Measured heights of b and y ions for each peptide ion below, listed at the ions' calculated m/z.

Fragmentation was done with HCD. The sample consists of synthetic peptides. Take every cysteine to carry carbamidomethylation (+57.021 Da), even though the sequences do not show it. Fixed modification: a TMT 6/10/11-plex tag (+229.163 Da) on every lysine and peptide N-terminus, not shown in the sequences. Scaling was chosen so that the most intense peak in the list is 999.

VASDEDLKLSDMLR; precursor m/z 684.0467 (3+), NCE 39
(175.119,749) [y1]
(288.203,50) [y2]
(329.239,350) [b1]
(400.276,210) [b2]
(419.243,939) [y3]
(487.308,90) [b3]
(534.270,30) [y4]
(546.326,50) [y7++]
(602.335,470) [b4]
(602.868,999) [y8++]
(621.302,90) [y5]
(658.877,360) [b8++]
(660.381,130) [y9++]
(715.419,110) [b9++]
(724.903,360) [y10++]
(731.377,90) [b5]
(734.387,170) [y6]
(758.935,60) [b10++]
(782.416,50) [y11++]
(816.448,919) [b11++]
(825.932,60) [y12++]
(846.404,480) [b6]
(861.451,270) [y13++]
(881.969,150) [b12++]
(938.511,220) [b13++]
(959.488,60) [b7]

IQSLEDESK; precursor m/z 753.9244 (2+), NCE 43
(343.254,999) [b1]
(376.276,370) [y1]
(463.308,509) [y2]
(471.313,729) [b2]
(558.345,470) [b3]
(592.350,500) [y3]
(671.429,170) [b4]
(707.377,200) [y4]
(800.472,150) [b5]
(836.420,160) [y5]
(915.498,340) [b6]
(949.504,90) [y6]
(1036.536,130) [y7]
(1044.541,90) [b7]
(1131.573,30) [b8]
(1164.595,70) [y8]

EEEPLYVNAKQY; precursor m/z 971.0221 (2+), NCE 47
(182.081,20) [y1]
(310.140,10) [y2]
(359.213,999) [b1]
(488.255,879) [b2]
(617.298,609) [b3]
(667.398,60) [y3]
(714.351,360) [b4]
(738.435,30) [y4]
(827.435,250) [b5]
(852.478,30) [y5]
(951.546,20) [y6]
(990.498,90) [b6]
(1089.567,20) [b7]
(1203.609,10) [b8]

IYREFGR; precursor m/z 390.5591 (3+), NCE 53
(175.119,999) [y1]
(232.140,333) [y2]
(331.713,61) [b3++]
(343.254,636) [b1]
(379.209,363) [y3]
(506.318,121) [b2]
(508.251,121) [y4]

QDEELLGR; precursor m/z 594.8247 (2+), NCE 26
(175.119,420) [y1]
(232.140,110) [y2]
(345.224,60) [y3]
(358.229,260) [b1]
(458.309,559) [y4]
(473.256,999) [b2]
(587.351,330) [y5]
(602.298,320) [b3]
(716.394,789) [y6]
(731.341,659) [b4]
(831.421,230) [y7]
(844.425,519) [b5]
(957.509,360) [b6]
(1014.531,280) [b7]

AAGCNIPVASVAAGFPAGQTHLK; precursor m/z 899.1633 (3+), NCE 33
(301.207,10) [b1]
(372.244,10) [b2]
(376.276,160) [y1]
(429.266,10) [b3]
(456.777,40) [y6++]
(489.360,120) [y2]
(492.295,10) [y7++]
(540.822,340) [y8++]
(589.297,30) [b4]
(614.356,40) [y9++]
(642.867,30) [y10++]
(678.385,30) [y11++]
(703.339,350) [b5]
(727.466,120) [y4]
(816.424,999) [b6]
(855.525,10) [y5]
(912.546,90) [y6]
(983.584,60) [y7]
(1012.545,90) [b8]
(1080.636,509) [y8]
(1083.582,70) [b9]
(1170.614,60) [b10]
(1227.705,40) [y9]
(1269.682,30) [b11]
(1284.726,110) [y10]
(1340.719,40) [b12]
(1355.763,60) [y11]
(1426.800,70) [y12]
(1468.778,10) [b14]
(1615.846,10) [b15]

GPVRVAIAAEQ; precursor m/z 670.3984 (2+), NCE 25
(147.076,240) [y1]
(276.119,70) [y2]
(287.192,60) [b1]
(347.156,40) [y3]
(405.263,30) [b6++]
(418.193,60) [y4]
(461.805,110) [b7++]
(483.313,30) [b3]
(497.324,100) [b8++]
(531.277,20) [y5]
(532.843,170) [b9++]
(597.364,999) [b10++]
(809.519,20) [b6]
(922.604,60) [b7]
(993.641,50) [b8]
(1053.605,40) [y10]
(1064.678,60) [b9]
(1193.720,120) [b10]

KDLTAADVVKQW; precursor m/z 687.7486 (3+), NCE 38
(205.097,40) [y1]
(294.218,50) [b1++]
(333.156,30) [y2]
(351.731,999) [b2++]
(408.273,180) [b3++]
(458.797,300) [b4++]
(494.316,220) [b5++]
(529.834,110) [b6++]
(587.348,809) [b7++]
(636.882,160) [b8++]
(686.416,60) [b9++]
(690.414,180) [y3]
(702.455,60) [b2]
(789.482,110) [y4]
(815.539,20) [b3]
(865.045,20) [b10++]
(888.550,60) [y5]
(916.587,30) [b4]
(987.624,20) [b5]
(1003.577,40) [y6]
(1058.661,10) [b6]
(1074.615,40) [y7]
(1145.652,30) [y8]
(1173.688,90) [b7]
(1246.699,20) [y9]
(1272.756,20) [b8]
(1359.783,20) [y10]
(1371.825,10) [b9]

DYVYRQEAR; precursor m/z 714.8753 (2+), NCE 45
(175.119,999) [y1]
(246.156,500) [y2]
(345.197,679) [b1]
(375.199,40) [y3]
(503.257,120) [y4]
(508.260,599) [b2]
(542.780,100) [y8++]
(592.301,50) [b7++]
(607.329,599) [b3]
(770.392,200) [b4]
(926.493,80) [b5]